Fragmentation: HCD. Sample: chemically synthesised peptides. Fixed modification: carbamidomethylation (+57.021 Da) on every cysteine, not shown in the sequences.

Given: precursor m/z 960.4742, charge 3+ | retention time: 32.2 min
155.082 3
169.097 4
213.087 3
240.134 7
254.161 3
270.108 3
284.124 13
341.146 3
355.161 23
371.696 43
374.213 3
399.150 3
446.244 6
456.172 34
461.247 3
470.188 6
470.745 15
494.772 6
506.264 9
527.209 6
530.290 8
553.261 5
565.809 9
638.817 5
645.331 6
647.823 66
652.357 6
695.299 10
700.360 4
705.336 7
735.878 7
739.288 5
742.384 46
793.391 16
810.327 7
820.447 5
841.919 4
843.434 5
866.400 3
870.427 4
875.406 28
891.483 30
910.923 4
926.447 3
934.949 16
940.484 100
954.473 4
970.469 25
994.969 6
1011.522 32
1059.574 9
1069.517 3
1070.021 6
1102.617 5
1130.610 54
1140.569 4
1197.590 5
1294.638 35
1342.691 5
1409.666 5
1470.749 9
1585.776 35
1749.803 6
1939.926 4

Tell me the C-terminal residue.
Arginine (R)

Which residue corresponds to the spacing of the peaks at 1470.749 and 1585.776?
The step is 115.027; aspartate (D) has residue mass 115.027 and matches it.

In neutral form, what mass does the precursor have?
First m/z − 1.00728, then × 3: 2878.401 Da.

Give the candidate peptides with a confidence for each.
RPPGPFPAAPAAPDGADPGEAPTPPSSAQR
Confidence: 98%

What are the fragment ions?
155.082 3 internal PG
169.097 4 internal PA
213.087 3 internal PD
240.134 7 internal PAA
254.161 3 b2
270.108 3 internal PDG
284.124 13 internal APD
341.146 3 internal APDG
355.161 23 internal AAPD
371.696 43 y7^2+
374.213 3 y3
399.150 3 internal DPGE
446.244 6 b9^2+
456.172 34 internal PDGAD
461.247 3 y4
470.188 6 unknown
470.745 15 y9^2+
494.772 6 b10^2+
506.264 9 y10^2+
527.209 6 unknown
530.290 8 b11^2+
553.261 5 internal PGEAPT
565.809 9 b12^2+
638.817 5 y13-H2O^2+
645.331 6 y6
647.823 66 y13^2+
652.357 6 b6
695.299 10 unknown
700.360 4 b15^2+
705.336 7 y14^2+
735.878 7 b16^2+
739.288 5 unknown
742.384 46 y7
793.391 16 b17^2+
810.327 7 unknown
820.447 5 b8
841.919 4 b18^2+
843.434 5 y8
866.400 3 y18-H2O^2+
870.427 4 b19^2+
875.406 28 y18^2+
891.483 30 b9
910.923 4 y19^2+
926.447 3 unknown
934.949 16 b20^2+
940.484 100 y9
954.473 4 precursor-H2O^3+
970.469 25 b21^2+
994.969 6 y21^2+
1011.522 32 y10
1059.574 9 b11
1069.517 3 b23^2+
1070.021 6 b23^2+ isotope
1102.617 5 a12
1130.610 54 b12
1140.569 4 y11
1197.590 5 y12
1294.638 35 y13
1342.691 5 b14
1409.666 5 y14
1470.749 9 b16
1585.776 35 b17
1749.803 6 y18
1939.926 4 b21

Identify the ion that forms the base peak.
Identity of m/z 940.484: y9 - the last 9 residues (PTPPSSAQR), charge 1+.